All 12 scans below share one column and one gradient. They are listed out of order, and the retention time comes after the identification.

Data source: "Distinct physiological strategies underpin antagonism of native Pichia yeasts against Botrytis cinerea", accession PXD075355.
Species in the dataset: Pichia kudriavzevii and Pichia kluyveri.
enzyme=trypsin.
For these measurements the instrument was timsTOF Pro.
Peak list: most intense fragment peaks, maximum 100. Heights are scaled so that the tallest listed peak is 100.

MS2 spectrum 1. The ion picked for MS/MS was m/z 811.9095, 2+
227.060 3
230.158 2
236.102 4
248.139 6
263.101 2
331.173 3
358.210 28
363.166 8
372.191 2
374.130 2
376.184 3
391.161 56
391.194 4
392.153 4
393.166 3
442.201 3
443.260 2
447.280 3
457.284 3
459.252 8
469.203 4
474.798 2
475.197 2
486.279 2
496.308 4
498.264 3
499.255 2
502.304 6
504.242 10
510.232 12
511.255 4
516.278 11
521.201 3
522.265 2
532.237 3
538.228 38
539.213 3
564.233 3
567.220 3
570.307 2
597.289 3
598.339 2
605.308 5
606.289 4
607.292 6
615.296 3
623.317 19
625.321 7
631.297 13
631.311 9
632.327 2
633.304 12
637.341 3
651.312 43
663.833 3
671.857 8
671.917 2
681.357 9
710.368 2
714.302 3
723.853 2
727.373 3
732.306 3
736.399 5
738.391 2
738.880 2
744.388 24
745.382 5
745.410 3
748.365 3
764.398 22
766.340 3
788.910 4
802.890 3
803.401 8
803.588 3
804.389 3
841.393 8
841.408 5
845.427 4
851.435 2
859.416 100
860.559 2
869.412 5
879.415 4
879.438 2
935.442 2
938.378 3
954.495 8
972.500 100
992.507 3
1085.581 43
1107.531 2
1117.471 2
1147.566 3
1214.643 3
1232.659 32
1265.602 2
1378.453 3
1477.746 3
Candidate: FDQFLIDLDGTPNK
ID confidence: 99%
Other possibilities: none found
Fragment annotation: 358.21 -> y3, 459.25 -> y4, 516.28 -> y5, 631.31 -> y6, 744.39 -> y7, 859.42 -> y8, 972.50 -> y9, 1085.58 -> y10, 1232.66 -> y11, 263.10 -> b2, 391.16 -> b3, 538.23 -> b4, 651.31 -> b5, 764.40 -> b6, 879.42 -> b7, 992.51 -> b8, 1107.53 -> b9, 1265.60 -> b11, 498.26 -> y5-H2O, 499.26 -> y5-NH3, 841.41 -> y8-H2O, 954.50 -> y9-H2O, 1214.64 -> y11-H2O, 671.86 -> y12-H2O++, 374.13 -> b3-NH3, 521.20 -> b4-NH3, 633.30 -> b5-H2O, 363.17 -> a3, 510.23 -> a4, 623.32 -> a5, 736.40 -> a6, 803.40 -> precursor-NH3++, 502.30 -> internal QFLI, 504.24 -> internal DQFL
Eluted at 24.8 min

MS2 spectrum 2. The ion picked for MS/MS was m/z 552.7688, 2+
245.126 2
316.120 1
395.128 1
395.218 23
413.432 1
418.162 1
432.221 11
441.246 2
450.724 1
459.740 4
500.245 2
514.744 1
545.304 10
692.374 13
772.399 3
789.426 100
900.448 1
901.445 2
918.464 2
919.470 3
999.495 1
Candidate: DAEPFIQER
ID confidence: 99%
Other possibilities: none found
Fragment annotation: 432.22 -> y3, 545.30 -> y4, 692.37 -> y5, 789.43 -> y6, 395.22 -> y6++, 918.46 -> y7, 459.74 -> y7++, 772.40 -> y6-NH3, 900.45 -> y7-H2O, 901.45 -> y7-NH3
Eluted at 15.6 min

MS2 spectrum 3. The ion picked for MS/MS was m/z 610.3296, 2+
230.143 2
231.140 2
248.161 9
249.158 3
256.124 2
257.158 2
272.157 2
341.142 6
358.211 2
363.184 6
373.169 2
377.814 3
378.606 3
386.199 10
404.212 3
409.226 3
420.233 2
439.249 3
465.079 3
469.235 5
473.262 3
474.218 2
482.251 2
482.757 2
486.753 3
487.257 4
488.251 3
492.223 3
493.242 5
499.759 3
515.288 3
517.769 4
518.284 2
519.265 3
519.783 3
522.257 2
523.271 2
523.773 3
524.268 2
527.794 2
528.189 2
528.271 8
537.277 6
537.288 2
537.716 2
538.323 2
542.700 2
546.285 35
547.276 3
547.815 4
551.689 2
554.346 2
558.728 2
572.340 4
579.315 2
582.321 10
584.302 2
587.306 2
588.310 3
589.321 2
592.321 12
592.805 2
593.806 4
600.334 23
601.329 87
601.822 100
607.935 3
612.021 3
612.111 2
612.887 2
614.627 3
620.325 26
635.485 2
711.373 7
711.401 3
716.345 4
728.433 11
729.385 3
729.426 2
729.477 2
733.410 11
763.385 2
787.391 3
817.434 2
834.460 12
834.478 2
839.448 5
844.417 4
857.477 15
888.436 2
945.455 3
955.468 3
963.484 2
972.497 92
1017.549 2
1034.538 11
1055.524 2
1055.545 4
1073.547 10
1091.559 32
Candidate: KGAETIKEDTK
ID confidence: 99%
Other possibilities: none found
Fragment annotation: 248.16 -> y2, 363.18 -> y3, 492.22 -> y4, 620.33 -> y5, 733.41 -> y6, 834.46 -> y7, 963.48 -> y8, 482.25 -> y8++, 1034.54 -> y9, 517.77 -> y9++, 1091.56 -> y10, 546.29 -> y10++, 257.16 -> b3, 386.20 -> b4, 487.26 -> b5, 600.33 -> b6, 728.43 -> b7, 857.48 -> b8, 972.50 -> b9, 486.75 -> b9++, 1073.55 -> b10, 537.28 -> b10++, 474.22 -> y4-H2O, 817.43 -> y7-NH3, 409.23 -> y7-NH3++, 469.24 -> b5-H2O, 582.32 -> b6-H2O, 711.40 -> b7-NH3, 839.45 -> b8-H2O, 420.23 -> b8-H2O++, 955.47 -> b9-NH3, 1055.55 -> b10-H2O, 528.27 -> b10-H2O++, 358.21 -> a4, 572.34 -> a6, 601.33 -> precursor-H2O++, 601.82 -> precursor-NH3++, 373.17 -> internal KED, 482.76 -> y8++ isotope
Eluted at 6.0 min

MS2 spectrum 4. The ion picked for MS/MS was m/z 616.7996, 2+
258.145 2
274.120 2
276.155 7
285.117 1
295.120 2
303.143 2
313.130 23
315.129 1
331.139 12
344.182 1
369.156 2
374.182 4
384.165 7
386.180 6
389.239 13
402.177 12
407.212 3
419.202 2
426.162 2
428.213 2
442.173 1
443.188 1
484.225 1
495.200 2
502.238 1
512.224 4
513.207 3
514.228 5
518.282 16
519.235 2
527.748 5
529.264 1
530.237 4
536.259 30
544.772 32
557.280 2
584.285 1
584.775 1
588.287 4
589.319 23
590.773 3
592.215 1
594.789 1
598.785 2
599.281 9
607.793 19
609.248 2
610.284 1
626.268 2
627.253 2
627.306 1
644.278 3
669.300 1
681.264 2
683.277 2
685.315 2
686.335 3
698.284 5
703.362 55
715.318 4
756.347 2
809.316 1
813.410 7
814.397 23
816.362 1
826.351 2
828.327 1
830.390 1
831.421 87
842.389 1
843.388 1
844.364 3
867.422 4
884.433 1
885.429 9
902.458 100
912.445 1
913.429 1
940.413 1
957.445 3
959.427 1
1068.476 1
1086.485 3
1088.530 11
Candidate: GSWAQNAEIEK
ID confidence: 99%
Other possibilities: none found
Fragment annotation: 276.16 -> y2, 389.24 -> y3, 518.28 -> y4, 589.32 -> y5, 703.36 -> y6, 831.42 -> y7, 902.46 -> y8, 1088.53 -> y9, 544.77 -> y9++, 588.29 -> y10++, 331.14 -> b3, 402.18 -> b4, 530.24 -> b5, 644.28 -> b6, 715.32 -> b7, 844.36 -> b8, 957.45 -> b9, 1086.49 -> b10, 258.15 -> y2-H2O, 686.34 -> y6-NH3, 813.41 -> y7-H2O, 814.40 -> y7-NH3, 407.21 -> y7-H2O++, 885.43 -> y8-NH3, 536.26 -> y9-NH3++, 313.13 -> b3-H2O, 384.17 -> b4-H2O, 512.22 -> b5-H2O, 513.21 -> b5-NH3, 626.27 -> b6-H2O, 627.25 -> b6-NH3, 698.28 -> b7-NH3, 826.35 -> b8-H2O, 940.41 -> b9-NH3, 1068.48 -> b10-H2O, 303.14 -> a3, 374.18 -> a4, 502.24 -> a5, 816.36 -> a8, 607.79 -> precursor-H2O++, 274.12 -> internal SW, 315.13 -> internal NAE, 386.18 -> internal WAQ, 428.21 -> internal NAEI, 443.19 -> internal QNAE
Eluted at 14.1 min

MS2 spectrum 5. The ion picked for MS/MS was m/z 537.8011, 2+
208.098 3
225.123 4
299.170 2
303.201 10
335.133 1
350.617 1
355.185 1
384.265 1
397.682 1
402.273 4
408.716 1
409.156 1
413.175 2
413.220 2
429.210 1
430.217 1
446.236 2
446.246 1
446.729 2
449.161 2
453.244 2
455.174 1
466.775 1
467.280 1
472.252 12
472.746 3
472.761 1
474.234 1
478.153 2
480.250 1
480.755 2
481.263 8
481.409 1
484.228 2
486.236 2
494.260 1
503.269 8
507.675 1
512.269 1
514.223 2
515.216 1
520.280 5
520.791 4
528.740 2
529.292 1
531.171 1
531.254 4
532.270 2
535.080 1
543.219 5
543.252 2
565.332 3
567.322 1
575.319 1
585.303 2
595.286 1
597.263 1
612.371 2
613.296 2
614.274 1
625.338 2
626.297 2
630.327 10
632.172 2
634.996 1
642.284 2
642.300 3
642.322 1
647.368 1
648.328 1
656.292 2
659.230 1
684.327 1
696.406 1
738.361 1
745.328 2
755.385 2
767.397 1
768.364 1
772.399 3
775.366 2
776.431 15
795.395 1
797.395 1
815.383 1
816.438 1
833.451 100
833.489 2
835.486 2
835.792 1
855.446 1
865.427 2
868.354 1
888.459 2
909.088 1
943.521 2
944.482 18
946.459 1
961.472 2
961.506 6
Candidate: IQGPNYVVGK
ID confidence: 99%
Other possibilities: none found
Fragment annotation: 303.20 -> y3, 402.27 -> y4, 565.33 -> y5, 776.43 -> y7, 833.45 -> y8, 961.51 -> y9, 481.26 -> y9++, 299.17 -> b3, 772.40 -> b7, 816.44 -> y8-NH3, 408.72 -> y8-NH3++, 944.48 -> y9-NH3, 472.75 -> y9-NH3++, 225.12 -> b2-NH3, 656.29 -> b6-NH3, 755.39 -> b7-NH3, 529.29 -> precursor-NH3++, 474.23 -> internal PNYV, 630.33 -> internal PNYVVG
Eluted at 14.4 min

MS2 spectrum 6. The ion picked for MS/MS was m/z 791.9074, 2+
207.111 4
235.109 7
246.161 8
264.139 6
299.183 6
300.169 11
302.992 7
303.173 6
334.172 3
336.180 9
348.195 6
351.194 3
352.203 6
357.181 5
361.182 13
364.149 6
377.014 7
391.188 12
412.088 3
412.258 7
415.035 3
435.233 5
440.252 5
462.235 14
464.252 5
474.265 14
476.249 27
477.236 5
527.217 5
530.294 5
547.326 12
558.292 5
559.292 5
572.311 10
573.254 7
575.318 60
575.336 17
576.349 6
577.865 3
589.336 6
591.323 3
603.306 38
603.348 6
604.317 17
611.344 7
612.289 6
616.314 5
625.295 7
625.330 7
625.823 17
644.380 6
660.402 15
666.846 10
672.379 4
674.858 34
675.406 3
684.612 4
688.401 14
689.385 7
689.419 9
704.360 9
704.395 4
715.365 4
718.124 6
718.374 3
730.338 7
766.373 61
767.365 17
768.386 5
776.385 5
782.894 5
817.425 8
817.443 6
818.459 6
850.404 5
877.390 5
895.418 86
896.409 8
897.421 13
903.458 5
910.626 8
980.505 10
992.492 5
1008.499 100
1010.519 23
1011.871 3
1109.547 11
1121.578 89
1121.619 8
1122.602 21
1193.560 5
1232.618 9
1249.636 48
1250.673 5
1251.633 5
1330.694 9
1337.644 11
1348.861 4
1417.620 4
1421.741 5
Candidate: YAVQILEYELDAR
ID confidence: 99%
Other possibilities: none found
Fragment annotation: 361.18 -> y3, 474.27 -> y4, 603.31 -> y5, 766.37 -> y6, 895.42 -> y7, 1008.50 -> y8, 1121.58 -> y9, 1249.64 -> y10, 625.33 -> y10++, 674.86 -> y11++, 235.11 -> b2, 334.17 -> b3, 462.24 -> b4, 575.32 -> b5, 688.40 -> b6, 817.44 -> b7, 980.51 -> b8, 1109.55 -> b9, 1337.64 -> b11, 877.39 -> y7-H2O, 1232.62 -> y10-NH3, 616.31 -> y10-H2O++, 1330.69 -> y11-H2O, 558.29 -> b5-NH3, 207.11 -> a2, 547.33 -> a5, 660.40 -> a6, 782.89 -> precursor-H2O++
Eluted at 25.9 min

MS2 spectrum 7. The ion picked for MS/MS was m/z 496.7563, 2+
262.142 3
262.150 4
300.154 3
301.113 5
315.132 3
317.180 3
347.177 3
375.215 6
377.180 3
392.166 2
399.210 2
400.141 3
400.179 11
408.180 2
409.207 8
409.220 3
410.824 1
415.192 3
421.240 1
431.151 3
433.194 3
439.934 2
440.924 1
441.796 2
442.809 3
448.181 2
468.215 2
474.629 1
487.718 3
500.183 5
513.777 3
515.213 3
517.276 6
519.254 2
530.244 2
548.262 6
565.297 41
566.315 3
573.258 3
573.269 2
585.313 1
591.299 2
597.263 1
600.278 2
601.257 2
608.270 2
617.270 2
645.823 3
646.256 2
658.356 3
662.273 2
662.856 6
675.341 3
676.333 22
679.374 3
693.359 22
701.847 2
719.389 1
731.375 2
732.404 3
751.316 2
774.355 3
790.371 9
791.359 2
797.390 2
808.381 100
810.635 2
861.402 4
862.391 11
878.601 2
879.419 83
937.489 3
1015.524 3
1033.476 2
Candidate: LADQGVFDK
ID confidence: 99%
Other possibilities: none found
Fragment annotation: 262.14 -> y2, 409.21 -> y3, 565.30 -> y5, 693.36 -> y6, 347.18 -> y6++, 808.38 -> y7, 879.42 -> y8, 300.15 -> b3, 731.38 -> b7, 548.26 -> y5-NH3, 675.34 -> y6-H2O, 676.33 -> y6-NH3, 790.37 -> y7-H2O, 791.36 -> y7-NH3, 861.40 -> y8-H2O, 862.39 -> y8-NH3, 468.22 -> b5-NH3, 301.11 -> internal DQG, 315.13 -> internal ADQ, 400.18 -> internal DQGV
Eluted at 14.2 min

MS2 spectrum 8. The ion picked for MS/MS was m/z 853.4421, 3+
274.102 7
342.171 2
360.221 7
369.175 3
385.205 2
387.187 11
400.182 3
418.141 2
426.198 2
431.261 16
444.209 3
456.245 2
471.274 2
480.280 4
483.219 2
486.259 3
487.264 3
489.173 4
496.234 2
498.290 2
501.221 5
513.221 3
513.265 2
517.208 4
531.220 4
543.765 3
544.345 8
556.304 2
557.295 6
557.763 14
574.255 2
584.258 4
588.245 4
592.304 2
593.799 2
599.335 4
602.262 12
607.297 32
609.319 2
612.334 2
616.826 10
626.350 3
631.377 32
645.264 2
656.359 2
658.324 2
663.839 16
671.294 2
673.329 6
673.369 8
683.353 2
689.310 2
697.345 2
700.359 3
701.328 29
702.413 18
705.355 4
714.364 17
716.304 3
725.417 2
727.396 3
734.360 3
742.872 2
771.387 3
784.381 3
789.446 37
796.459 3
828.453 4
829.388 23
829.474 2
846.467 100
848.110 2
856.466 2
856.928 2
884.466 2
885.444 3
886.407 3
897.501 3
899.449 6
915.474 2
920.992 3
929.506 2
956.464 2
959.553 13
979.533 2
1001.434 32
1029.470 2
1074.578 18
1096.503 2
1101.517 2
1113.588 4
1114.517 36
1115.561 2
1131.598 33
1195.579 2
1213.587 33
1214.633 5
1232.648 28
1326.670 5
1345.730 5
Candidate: IAGC(+57.02)EAVQGDIVITGDLGSASIANVK
ID confidence: 99%
Other possibilities: none found
Fragment annotation: 360.22 -> y3, 431.26 -> y4, 544.35 -> y5, 631.38 -> y6, 702.41 -> y7, 789.45 -> y8, 846.47 -> y9, 959.55 -> y10, 480.28 -> y10++, 1074.58 -> y11, 1131.60 -> y12, 1232.65 -> y13, 616.83 -> y13++, 1345.73 -> y14, 673.37 -> y14++, 929.51 -> y19++, 531.22 -> b5, 602.26 -> b6, 701.33 -> b7, 829.39 -> b8, 886.41 -> b9, 1001.43 -> b10, 1114.52 -> b11, 1213.59 -> b12, 1326.67 -> b13, 828.45 -> y9-H2O, 471.27 -> y10-H2O++, 1113.59 -> y12-H2O, 557.30 -> y12-H2O++, 1214.63 -> y13-H2O, 856.47 -> y18-H2O++, 920.99 -> y19-NH3++, 1096.50 -> b11-H2O, 1195.58 -> b12-H2O, 673.33 -> a7, 274.10 -> internal TGD, 385.21 -> internal GDIV, 387.19 -> internal ITGD, 400.18 -> internal VQGD, 418.14 -> internal AGC(+57.02)E
Eluted at 23.9 min

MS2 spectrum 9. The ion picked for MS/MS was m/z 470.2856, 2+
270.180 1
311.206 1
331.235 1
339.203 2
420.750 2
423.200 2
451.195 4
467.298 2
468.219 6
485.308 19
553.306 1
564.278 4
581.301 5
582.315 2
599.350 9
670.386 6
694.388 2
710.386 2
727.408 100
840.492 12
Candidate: VIGANPGAIK
ID confidence: 99%
Other possibilities: none found
Fragment annotation: 331.24 -> y3, 485.31 -> y5, 599.35 -> y6, 670.39 -> y7, 727.41 -> y8, 840.49 -> y9, 420.75 -> y9++, 270.18 -> b3, 710.39 -> y8-NH3, 339.20 -> internal PGAI
Eluted at 13.3 min

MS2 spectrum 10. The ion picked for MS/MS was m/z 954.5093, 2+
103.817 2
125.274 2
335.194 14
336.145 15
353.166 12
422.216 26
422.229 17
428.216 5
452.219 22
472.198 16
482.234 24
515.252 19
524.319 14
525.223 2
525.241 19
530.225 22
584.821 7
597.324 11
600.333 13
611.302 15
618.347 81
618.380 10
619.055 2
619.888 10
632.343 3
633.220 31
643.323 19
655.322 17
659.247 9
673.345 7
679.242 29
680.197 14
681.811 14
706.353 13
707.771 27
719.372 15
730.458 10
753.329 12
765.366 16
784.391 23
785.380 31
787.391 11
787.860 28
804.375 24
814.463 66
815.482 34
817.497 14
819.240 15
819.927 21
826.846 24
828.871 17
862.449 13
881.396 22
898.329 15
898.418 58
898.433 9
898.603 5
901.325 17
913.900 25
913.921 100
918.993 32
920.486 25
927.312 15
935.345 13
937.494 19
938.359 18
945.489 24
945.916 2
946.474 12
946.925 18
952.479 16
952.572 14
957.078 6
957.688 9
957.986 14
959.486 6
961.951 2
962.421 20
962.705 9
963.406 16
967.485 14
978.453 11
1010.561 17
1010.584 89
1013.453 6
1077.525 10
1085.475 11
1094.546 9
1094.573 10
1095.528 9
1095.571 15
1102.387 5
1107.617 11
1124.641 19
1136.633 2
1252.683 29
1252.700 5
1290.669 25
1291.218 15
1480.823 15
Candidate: APTASDLQNPVPVPVSSTK
ID confidence: 99%
Other possibilities: none found
Fragment annotation: 335.19 -> y3, 422.23 -> y4, 618.35 -> y6, 814.46 -> y8, 1010.58 -> y10, 1124.64 -> y11, 1252.68 -> y12, 1480.82 -> y14, 819.93 -> y16++, 918.99 -> y18++, 428.22 -> b5, 784.39 -> b8, 898.43 -> b9, 1094.55 -> b11, 1290.67 -> b13, 600.33 -> y6-H2O, 1107.62 -> y11-NH3, 525.22 -> b6-H2O, 881.40 -> b9-NH3, 978.45 -> b10-NH3, 1077.53 -> b11-NH3, 945.49 -> precursor-H2O++
Eluted at 18.6 min

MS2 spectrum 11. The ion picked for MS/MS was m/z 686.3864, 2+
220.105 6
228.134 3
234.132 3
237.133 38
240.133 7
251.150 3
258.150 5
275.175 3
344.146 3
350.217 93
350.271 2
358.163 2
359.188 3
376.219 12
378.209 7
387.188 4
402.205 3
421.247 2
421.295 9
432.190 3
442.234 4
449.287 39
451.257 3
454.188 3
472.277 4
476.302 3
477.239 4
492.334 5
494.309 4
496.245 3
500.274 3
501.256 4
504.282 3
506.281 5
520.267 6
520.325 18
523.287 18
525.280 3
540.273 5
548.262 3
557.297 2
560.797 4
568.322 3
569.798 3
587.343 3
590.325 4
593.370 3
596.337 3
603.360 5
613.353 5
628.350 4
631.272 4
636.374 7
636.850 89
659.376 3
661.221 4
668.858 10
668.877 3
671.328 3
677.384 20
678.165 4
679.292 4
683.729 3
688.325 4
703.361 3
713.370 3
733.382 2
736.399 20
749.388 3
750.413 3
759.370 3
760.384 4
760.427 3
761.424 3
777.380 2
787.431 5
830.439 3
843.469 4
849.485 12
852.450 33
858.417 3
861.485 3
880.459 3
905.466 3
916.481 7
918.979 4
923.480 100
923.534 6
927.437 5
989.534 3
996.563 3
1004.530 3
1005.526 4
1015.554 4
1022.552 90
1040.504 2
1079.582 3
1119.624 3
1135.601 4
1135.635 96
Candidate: VHLVATDIFTQK
ID confidence: 99%
Other possibilities: none found
Fragment annotation: 275.18 -> y2, 376.22 -> y3, 523.29 -> y4, 636.37 -> y5, 852.45 -> y7, 923.48 -> y8, 1022.55 -> y9, 1135.64 -> y10, 568.32 -> y10++, 636.85 -> y11++, 237.13 -> b2, 350.22 -> b3, 449.29 -> b4, 520.33 -> b5, 736.40 -> b7, 849.49 -> b8, 359.19 -> y3-NH3, 733.38 -> y6-H2O, 905.47 -> y8-H2O, 1005.53 -> y9-NH3, 603.36 -> b6-H2O, 1079.58 -> b10-H2O, 421.30 -> a4, 677.38 -> precursor-H2O++, 251.15 -> internal HL, 387.19 -> internal VATD
Eluted at 20.3 min

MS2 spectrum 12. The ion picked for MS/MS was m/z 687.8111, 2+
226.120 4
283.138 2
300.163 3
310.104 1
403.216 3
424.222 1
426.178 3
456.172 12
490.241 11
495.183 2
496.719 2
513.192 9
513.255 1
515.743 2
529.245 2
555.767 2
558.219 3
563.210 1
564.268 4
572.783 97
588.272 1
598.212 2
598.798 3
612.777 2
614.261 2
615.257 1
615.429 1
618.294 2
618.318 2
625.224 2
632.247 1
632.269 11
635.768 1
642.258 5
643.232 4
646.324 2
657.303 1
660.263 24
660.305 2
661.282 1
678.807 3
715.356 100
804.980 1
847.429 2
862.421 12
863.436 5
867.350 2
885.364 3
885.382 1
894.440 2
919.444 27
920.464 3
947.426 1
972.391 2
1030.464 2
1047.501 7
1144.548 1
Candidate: DDPQGFPQSPMR
ID confidence: 99%
Other possibilities: none found
Fragment annotation: 403.22 -> y3, 490.24 -> y4, 618.29 -> y5, 715.36 -> y6, 862.42 -> y7, 919.44 -> y8, 1047.50 -> y9, 1144.55 -> y10, 572.78 -> y10++, 456.17 -> b4, 513.19 -> b5, 660.26 -> b6, 885.38 -> b8, 972.39 -> b9, 1030.46 -> y9-NH3, 515.74 -> y9-NH3++, 564.27 -> y10-NH3++, 310.10 -> b3-H2O, 495.18 -> b5-H2O, 642.26 -> b6-H2O, 643.23 -> b6-NH3, 867.35 -> b8-H2O, 632.27 -> a6, 678.81 -> precursor-H2O++, 283.14 -> internal PQG
Eluted at 16.1 min